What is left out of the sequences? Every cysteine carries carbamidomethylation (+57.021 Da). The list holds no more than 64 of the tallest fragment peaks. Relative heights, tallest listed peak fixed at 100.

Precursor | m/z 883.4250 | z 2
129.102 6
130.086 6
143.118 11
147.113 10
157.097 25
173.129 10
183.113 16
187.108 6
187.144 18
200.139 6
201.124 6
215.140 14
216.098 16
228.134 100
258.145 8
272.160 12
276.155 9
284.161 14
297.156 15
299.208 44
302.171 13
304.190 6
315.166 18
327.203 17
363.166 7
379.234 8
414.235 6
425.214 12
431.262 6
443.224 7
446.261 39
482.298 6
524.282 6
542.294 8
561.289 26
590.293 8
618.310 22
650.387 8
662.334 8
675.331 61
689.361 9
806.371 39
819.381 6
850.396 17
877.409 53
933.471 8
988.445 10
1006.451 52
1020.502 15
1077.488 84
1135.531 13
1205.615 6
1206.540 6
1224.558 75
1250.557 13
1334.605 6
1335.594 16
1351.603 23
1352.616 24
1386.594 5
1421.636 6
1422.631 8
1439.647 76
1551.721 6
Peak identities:
147.113,y1
276.155,y2
446.261,y4
561.289,y5
618.310,y6
675.331,y7
806.371,y8
877.409,y9
1006.451,y10
1077.488,y11
1224.558,y12
1352.616,y13
1439.647,y14
157.097,b2
228.134,b3
327.203,b4
414.235,b5
542.294,b6
689.361,b7
130.086,y1-NH3
258.145,y2-H2O
988.445,y10-H2O
1206.540,y12-H2O
1334.605,y13-H2O
1335.594,y13-NH3
1421.636,y14-H2O
1422.631,y14-NH3
524.282,b6-H2O
129.102,a2
200.139,a3
299.208,a4
187.108,internal VS
216.098,internal SQ
297.156,internal VSQ-H2O
315.166,internal VSQ
363.166,internal SQF
Possible sequences: {"VGAVSQFAEAMGGN(+0.98)GLEK": "firm, 99%"}
Modifications: deamidation on N14 | Explained intensity: 76% | Cleavages seen: 15 of 17 | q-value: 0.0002 | Precursor neutral mass: 1764.835 Da | Stretches of unproven order: V1-G2, G15-L16

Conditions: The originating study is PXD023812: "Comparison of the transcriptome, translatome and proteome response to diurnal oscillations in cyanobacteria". The sample derives from Synechocystis sp. PCC 6803 substr. GT-I. The peptides come from proteins digested with trypsin. These are HCD spectra acquired on Q Exactive HF.